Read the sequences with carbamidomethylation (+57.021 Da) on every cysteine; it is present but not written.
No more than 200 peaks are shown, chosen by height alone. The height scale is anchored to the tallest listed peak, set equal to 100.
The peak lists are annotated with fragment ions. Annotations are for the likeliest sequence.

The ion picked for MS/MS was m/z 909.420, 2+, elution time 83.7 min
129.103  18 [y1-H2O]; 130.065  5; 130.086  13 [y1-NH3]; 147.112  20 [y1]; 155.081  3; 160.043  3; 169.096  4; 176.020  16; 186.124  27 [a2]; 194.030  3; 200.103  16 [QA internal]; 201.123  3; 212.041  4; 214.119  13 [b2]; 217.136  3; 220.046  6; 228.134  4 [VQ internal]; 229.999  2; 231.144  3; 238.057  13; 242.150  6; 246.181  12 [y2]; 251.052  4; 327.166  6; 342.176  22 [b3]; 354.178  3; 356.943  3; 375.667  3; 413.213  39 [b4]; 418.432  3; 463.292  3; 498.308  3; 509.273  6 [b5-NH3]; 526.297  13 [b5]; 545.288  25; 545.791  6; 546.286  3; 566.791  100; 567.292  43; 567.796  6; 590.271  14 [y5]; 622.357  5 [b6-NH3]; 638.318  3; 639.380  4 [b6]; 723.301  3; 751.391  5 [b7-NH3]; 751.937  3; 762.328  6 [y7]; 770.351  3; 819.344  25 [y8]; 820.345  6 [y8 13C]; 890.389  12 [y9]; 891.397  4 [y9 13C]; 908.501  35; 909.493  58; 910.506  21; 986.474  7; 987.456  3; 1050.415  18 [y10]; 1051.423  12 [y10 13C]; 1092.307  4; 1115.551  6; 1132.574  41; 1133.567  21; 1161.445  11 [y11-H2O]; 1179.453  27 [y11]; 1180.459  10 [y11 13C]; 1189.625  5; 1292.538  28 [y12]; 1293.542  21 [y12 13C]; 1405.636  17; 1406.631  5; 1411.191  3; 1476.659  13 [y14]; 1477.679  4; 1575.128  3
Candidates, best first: {"NVQALLECAGGDNDDVK": "high, 99%"}
Modifications: only the fixed ones; Monoisotopic mass: 1816.8261 Da; Share of listed intensity explained: 44%; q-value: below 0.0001; Protein match: tRNA (cytosine(34)-C(5))-methyltransferase (NEMVEDRAFT_v1g20689, A7SAM8); Order not shown by the fragments: N1-V2, G11-D12, N13-D15

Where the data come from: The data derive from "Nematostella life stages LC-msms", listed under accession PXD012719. Organism: Nematostella vectensis. The protease here was trypsin. Mass spectrometer: Q Exactive. Fragmentation method: HCD.